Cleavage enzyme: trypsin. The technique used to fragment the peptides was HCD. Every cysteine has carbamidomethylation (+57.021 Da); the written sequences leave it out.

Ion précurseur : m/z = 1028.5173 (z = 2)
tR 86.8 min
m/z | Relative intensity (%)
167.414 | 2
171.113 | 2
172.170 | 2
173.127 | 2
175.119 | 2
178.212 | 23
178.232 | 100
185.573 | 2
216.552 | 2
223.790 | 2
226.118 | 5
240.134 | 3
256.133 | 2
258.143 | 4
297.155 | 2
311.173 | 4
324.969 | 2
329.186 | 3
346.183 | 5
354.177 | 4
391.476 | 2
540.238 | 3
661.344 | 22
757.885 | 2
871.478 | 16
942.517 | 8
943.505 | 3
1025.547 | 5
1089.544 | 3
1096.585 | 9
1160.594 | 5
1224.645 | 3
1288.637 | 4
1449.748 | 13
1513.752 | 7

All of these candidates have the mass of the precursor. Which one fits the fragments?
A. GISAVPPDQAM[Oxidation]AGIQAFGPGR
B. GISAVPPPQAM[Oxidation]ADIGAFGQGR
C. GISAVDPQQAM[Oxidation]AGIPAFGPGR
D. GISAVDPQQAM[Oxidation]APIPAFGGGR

Selected: D, GISAVDPQQAM[Oxidation]APIPAFGGGR.

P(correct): 0.99
Fragment matches:
b2 171.113
y1 175.119
b3-H2O 240.134
b3 258.143
b4-H2O 311.173
b4 329.186
y4 346.183
internal-PQQ 354.177
y7 661.344
y9 871.478
y10 942.517
y11-CH4SO 1025.547
y11 1089.544
y12-CH4SO 1096.585
y12 1160.594
y13-CH4SO 1224.645
y13 1288.637
y15 1513.752